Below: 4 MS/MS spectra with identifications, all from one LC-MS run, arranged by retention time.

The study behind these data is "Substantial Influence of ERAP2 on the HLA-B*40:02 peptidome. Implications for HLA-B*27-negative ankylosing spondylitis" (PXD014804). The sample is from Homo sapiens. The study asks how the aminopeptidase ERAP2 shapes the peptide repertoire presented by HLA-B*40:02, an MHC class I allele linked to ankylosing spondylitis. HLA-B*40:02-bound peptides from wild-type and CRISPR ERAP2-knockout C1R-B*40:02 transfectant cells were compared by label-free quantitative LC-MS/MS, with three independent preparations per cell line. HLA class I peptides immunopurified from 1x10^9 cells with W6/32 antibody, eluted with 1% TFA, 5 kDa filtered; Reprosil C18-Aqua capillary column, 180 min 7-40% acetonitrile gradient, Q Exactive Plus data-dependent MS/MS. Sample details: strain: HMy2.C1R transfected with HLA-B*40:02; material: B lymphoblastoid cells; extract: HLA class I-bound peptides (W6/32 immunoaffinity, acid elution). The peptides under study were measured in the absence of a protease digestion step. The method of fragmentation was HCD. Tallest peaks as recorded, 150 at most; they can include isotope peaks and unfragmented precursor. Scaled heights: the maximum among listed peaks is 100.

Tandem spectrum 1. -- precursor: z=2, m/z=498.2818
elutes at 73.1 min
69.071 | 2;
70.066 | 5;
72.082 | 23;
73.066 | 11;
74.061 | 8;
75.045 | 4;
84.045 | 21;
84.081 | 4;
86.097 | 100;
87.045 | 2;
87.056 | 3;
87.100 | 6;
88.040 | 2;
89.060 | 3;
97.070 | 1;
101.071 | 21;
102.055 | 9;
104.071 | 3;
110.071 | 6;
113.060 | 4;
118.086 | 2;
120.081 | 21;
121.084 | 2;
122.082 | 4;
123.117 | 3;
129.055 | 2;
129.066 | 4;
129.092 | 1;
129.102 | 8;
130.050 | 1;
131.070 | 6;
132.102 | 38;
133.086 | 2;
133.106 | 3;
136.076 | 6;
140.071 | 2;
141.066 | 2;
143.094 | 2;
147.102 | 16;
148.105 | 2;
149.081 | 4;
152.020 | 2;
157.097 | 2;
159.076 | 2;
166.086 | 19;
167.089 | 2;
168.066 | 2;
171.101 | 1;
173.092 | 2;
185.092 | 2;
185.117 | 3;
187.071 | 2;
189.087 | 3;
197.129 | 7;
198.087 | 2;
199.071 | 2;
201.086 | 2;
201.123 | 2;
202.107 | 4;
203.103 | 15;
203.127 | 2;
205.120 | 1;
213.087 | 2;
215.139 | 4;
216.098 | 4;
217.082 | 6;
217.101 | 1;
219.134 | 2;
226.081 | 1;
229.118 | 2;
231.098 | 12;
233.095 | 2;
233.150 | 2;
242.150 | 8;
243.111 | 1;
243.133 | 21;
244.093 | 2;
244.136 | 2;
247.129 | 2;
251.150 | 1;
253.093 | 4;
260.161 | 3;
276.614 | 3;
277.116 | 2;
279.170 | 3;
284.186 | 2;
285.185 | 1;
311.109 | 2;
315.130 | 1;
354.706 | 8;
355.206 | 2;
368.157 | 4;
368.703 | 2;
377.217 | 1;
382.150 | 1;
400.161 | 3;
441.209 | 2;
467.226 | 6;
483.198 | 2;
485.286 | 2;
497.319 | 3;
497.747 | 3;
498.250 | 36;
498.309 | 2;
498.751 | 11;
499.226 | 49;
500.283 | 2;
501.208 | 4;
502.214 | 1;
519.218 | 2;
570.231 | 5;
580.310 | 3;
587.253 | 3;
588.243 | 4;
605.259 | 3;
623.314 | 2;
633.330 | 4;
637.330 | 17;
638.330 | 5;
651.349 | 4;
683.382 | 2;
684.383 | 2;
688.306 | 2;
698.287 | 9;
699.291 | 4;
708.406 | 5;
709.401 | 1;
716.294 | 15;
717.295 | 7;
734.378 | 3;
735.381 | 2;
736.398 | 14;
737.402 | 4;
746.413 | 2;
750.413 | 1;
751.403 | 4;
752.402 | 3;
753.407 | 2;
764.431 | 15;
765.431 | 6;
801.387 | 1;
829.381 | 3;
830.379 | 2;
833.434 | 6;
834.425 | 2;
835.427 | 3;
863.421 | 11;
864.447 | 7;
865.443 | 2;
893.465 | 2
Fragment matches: y1 +L at 132.102, y2 +Q at 260.161, b2 +TE at 231.098, b3 +H at 368.157, b4 +V at 467.226, b5 +L at 580.310, b6 +G at 637.330, b7 +V at 736.398, b7^2 at 368.703, y2-H2O at 242.150, y2-NH3 at 243.133, b2-H2O at 213.087, a1 at 74.061, a2 at 203.103, a7 at 708.406, int(GV-CO) at 129.102, int(GV) at 157.097, imm. V at 72.082, imm. E-H2O at 84.045, imm. L/I at 86.097, imm. Q at 101.071, imm. E at 102.055, imm. H at 110.071, imm. L/I iso1 at 87.100, y1 iso1 at 133.106, y2-NH3 iso1 at 244.136, b6 iso1 at 638.330, b7 iso1 at 737.402
Peptide call: TEHVLGVQL [99%]
Intensity explained: 42%

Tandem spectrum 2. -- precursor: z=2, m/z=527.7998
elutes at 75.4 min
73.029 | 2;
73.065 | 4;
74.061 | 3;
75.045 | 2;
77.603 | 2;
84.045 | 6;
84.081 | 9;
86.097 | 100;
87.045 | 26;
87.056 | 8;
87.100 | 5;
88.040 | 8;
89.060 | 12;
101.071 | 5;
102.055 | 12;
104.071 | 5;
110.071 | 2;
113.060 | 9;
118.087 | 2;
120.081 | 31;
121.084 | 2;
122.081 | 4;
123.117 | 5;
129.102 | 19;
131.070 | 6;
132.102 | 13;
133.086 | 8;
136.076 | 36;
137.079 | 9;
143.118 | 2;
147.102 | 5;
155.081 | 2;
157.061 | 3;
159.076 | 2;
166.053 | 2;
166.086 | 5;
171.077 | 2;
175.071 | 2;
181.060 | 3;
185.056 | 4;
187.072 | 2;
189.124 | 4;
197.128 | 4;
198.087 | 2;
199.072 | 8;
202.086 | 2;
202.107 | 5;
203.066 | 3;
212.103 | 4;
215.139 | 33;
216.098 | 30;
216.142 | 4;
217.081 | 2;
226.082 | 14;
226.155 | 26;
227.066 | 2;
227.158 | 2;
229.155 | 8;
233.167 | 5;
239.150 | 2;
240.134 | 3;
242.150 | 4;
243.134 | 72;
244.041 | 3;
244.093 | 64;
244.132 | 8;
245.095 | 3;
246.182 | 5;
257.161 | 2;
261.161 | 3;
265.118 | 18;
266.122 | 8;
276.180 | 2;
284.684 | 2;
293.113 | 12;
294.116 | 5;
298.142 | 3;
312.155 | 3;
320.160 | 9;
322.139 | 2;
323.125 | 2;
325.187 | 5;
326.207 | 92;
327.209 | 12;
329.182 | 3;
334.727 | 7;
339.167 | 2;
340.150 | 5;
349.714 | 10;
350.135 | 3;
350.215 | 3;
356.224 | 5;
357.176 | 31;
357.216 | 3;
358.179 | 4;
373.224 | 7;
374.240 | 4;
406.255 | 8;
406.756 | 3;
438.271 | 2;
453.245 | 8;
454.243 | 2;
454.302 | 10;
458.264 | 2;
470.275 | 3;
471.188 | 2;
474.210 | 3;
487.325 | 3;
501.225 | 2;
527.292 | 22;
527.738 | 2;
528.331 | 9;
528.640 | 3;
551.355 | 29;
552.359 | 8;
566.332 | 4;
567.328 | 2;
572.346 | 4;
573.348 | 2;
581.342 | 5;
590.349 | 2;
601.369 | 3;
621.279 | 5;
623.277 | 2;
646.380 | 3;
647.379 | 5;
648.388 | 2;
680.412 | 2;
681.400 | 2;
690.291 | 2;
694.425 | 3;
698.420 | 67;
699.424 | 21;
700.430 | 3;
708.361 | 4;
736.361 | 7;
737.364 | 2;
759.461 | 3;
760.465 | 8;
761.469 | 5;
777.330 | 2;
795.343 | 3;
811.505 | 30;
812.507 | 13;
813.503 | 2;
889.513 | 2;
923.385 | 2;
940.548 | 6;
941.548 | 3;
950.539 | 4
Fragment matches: y1 +L at 132.102, y2 +P at 229.155, y3 +P at 326.207, y4 +K at 454.302, y5 +P at 551.355, y5^2 at 276.180, y6 +F at 698.420, y6^2 at 349.714, y7 +I at 811.505, y7^2 at 406.255, y8 +E at 940.548, b2 +NE at 244.093, b3 +I at 357.176, y6-NH3 at 681.400, b2-H2O at 226.082, b2-NH3 at 227.066, b3-H2O at 339.167, b3-NH3 at 340.150, b8-H2O^2 at 453.245, a1 at 87.056, a2 at 216.098, a3 at 329.182, int(EI-CO) at 215.139, int(PK) at 226.155, int(IF-CO) at 233.167, int(EI) at 243.134, int(IF) at 261.161, int(FPK) at 373.224, int(FPKP) at 470.275, imm. E-H2O at 84.045, imm. K-NH3 at 84.081, imm. L/I at 86.097, imm. E at 102.055, imm. F at 120.081, imm. L/I iso1 at 87.100, imm. F iso1 at 121.084, int(EI-CO) iso1 at 216.142, int(PK) iso1 at 227.158, b2 iso1 at 245.095, y3 iso1 at 327.209, y6^2 iso1 at 350.215, b3 iso1 at 358.179, y7^2 iso1 at 406.756, y5 iso1 at 552.359, y6 iso1 at 699.424, y6 iso2 at 700.430, y7 iso1 at 812.507, y7 iso2 at 813.503, y8 iso1 at 941.548
Peptide call: NEIFPKPPL [99%]
Intensity explained: 63%

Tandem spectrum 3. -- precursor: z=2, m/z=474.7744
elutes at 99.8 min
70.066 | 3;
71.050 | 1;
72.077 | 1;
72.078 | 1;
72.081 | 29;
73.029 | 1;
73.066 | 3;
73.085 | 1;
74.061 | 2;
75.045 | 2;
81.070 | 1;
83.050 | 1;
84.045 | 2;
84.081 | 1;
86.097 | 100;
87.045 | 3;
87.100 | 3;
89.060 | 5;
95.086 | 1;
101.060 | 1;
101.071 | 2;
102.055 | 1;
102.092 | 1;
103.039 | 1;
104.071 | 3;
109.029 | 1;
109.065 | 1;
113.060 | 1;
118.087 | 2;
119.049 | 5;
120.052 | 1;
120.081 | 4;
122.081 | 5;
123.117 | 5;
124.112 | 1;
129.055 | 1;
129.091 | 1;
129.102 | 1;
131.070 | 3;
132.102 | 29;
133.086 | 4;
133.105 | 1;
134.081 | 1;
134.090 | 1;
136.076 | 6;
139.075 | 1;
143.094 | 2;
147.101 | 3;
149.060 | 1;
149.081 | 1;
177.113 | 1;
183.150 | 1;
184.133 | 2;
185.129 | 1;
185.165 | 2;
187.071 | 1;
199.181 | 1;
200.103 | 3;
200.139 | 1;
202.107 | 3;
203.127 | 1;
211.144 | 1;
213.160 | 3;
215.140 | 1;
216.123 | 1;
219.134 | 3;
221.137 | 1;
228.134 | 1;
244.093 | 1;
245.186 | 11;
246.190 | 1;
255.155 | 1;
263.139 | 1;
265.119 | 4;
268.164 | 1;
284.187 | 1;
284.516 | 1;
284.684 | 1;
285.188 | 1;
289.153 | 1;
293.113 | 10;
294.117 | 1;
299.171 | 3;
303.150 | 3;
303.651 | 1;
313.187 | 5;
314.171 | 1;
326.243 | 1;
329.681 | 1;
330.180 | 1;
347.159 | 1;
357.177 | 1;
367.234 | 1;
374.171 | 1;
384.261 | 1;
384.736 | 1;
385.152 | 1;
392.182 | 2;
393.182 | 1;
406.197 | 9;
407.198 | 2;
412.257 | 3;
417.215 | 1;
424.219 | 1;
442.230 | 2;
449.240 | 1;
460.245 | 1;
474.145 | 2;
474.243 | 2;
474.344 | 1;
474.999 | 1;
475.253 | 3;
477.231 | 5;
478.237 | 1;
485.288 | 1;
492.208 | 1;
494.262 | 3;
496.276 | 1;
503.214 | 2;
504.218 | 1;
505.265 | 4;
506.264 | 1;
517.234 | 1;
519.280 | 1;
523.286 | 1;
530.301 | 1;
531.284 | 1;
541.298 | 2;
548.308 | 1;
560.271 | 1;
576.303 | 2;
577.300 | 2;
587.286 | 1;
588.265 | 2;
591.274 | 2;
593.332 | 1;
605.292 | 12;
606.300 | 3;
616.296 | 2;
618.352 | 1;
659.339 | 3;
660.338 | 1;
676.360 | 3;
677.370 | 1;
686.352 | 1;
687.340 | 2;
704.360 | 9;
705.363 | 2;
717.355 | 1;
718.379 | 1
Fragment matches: y1 +L at 132.102, y2 +L at 245.186, b2 +YE at 293.113, b3 +L at 406.197, b4 +A at 477.231, b5 +Q at 605.292, b6 +V at 704.360, y3-H2O at 326.243, b5-H2O at 587.286, b5-NH3 at 588.265, b6-H2O at 686.352, b6-NH3 at 687.340, a2 at 265.119, a4 at 449.240, a5 at 577.300, int(LA) at 185.129, int(VL-CO) at 185.165, int(AQ) at 200.103, int(QV-CO) at 200.139, int(VL) at 213.160, int(QV) at 228.134, int(AQV) at 299.171, int(LAQ) at 313.187, int(ELA) at 314.171, int(LAQV) at 412.257, int(ELAQ) at 442.230, imm. V at 72.081, imm. E-H2O at 84.045, imm. L/I at 86.097, imm. Q at 101.071, imm. E at 102.055, imm. Y at 136.076, imm. V iso1 at 73.085, imm. L/I iso1 at 87.100, y1 iso1 at 133.105, y2 iso1 at 246.190, b2 iso1 at 294.117, b3 iso1 at 407.198, b4 iso1 at 478.237, b5 iso1 at 606.300, b6 iso1 at 705.363
Peptide call: YELAQVLL [98%]
Intensity explained: 65%

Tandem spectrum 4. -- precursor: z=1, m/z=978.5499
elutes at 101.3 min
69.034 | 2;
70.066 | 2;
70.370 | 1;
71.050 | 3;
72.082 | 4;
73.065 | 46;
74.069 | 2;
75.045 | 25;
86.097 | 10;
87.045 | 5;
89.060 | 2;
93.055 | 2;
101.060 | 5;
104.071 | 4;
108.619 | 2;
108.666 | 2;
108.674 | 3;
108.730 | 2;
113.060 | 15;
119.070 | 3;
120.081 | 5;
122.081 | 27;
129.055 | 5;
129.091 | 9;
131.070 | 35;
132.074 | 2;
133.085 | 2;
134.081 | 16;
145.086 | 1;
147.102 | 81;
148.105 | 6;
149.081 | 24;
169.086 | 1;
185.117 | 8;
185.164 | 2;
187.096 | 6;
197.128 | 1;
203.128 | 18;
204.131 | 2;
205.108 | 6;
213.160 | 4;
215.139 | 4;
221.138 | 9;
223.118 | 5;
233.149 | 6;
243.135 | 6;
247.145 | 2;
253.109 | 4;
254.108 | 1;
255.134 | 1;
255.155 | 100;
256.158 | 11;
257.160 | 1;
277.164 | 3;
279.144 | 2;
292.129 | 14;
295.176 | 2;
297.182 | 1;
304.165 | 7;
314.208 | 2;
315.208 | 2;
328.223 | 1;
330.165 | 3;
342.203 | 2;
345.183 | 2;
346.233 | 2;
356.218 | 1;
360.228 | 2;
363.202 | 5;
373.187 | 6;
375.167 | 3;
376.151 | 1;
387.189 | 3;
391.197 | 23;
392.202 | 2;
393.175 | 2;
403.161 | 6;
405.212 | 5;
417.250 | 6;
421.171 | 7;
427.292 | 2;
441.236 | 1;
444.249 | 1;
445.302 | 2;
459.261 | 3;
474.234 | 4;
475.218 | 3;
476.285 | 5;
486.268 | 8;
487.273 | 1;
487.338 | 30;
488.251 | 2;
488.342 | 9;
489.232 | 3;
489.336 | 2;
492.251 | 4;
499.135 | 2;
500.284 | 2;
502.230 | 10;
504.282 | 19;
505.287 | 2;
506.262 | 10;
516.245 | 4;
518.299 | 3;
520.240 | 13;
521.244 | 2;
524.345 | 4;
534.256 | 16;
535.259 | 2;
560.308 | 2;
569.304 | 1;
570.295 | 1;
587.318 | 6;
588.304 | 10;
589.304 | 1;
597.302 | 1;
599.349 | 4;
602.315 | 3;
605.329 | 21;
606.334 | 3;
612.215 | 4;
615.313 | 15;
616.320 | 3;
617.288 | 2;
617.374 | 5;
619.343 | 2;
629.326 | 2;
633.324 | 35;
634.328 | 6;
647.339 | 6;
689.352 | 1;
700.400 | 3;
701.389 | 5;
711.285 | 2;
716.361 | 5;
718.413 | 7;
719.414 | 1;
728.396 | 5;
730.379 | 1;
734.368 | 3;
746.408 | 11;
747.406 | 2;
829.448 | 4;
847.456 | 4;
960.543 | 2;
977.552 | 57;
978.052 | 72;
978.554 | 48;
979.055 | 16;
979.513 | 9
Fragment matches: y2 +TL at 233.149, y3 +I at 346.233, y4 +V at 445.302, b2 +LE at 243.135, b3 +S at 330.165, b4 +G at 387.189, b5 +F at 534.256, b6 +V at 633.324, b7 +I at 746.408, b8 +T at 847.456, y3-H2O at 328.223, y4-H2O at 427.292, y7-H2O at 718.413, b5-H2O at 516.245, b6-H2O at 615.313, b7-H2O at 728.396, b8-H2O at 829.448, a2 at 215.139, a5 at 506.262, a6 at 605.329, prec-H2O at 960.543, prec at 978.554, imm. V at 72.082, imm. L/I at 86.097, imm. F at 120.081, b5 iso1 at 535.259, a6 iso1 at 606.334, b6-H2O iso1 at 616.320, b6 iso1 at 634.328, y7-H2O iso1 at 719.414, b7 iso1 at 747.406
Peptide call: LESGFVITL [99%]
Intensity explained: 20%